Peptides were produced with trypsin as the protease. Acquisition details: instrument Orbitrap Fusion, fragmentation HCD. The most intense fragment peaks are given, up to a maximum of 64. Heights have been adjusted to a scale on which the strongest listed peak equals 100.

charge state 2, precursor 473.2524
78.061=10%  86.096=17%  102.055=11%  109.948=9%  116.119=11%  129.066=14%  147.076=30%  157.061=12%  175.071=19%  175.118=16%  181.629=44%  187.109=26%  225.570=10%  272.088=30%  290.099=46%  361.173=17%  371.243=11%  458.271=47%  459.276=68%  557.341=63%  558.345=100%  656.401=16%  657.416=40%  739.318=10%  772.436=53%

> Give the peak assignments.
175.118: y1
371.243: y3
458.271: y4
557.341: y5
656.401: y6
175.071: b2
290.099: b3
157.061: b2-H2O
272.088: b3-H2O
147.076: a2

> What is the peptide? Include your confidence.
SSDVVSPVR [almost certain]

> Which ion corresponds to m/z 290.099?
Assignment for m/z 290.099: b3, i.e. the first 3 residues (SSD), charge 1+.